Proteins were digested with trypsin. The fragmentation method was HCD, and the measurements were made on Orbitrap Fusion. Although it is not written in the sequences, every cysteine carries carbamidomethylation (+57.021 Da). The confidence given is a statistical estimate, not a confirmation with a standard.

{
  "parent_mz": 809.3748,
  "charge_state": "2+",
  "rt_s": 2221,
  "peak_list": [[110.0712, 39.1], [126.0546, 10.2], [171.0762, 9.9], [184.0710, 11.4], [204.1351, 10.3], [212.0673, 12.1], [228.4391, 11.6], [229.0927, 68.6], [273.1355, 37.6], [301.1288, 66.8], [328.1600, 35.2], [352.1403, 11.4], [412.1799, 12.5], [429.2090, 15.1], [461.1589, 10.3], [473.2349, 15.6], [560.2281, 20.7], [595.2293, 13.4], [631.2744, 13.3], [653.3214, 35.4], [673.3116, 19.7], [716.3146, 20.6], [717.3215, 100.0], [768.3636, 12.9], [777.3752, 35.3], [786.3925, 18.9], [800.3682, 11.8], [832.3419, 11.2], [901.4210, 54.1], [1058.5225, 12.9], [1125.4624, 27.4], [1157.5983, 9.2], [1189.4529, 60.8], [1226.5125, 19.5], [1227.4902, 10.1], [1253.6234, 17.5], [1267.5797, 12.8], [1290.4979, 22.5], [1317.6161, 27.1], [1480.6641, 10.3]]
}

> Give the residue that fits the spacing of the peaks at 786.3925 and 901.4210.
Delta = 115.0285; match: aspartate (D) (residue mass 115.0269).

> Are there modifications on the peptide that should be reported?
Yes, list oxidation on M9.

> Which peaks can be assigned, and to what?
204.1351 = y2 +GK; 473.2349 = y5 +GPD; 717.3215 = y7 +PM(ox); 832.3419 = y8 +D; 1058.5225 = y10 +IL; 1317.6161 = y12 +CV; 301.1288 = b2 +HY; 461.1589 = b3 +C; 560.2281 = b4 +V; 673.3116 = b5 +I; 786.3925 = b6 +L; 901.4210 = b7 +D; 653.3214 = y7-CH4SO; 1253.6234 = y12-CH4SO; 273.1355 = a2; 777.3752 = precursor-CH4SO 2+; 800.3682 = precursor-H2O 2+; 110.0712 = Imm-H

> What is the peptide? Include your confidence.
- HYCVILDPM(ox)GPDGK [near certain]

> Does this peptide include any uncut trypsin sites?
No site was missed.

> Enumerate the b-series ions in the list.
b2, b3, b4, b5, b6 and b7.

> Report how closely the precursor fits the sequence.
theoretical_mz=809.3736; error=+1.5 ppm.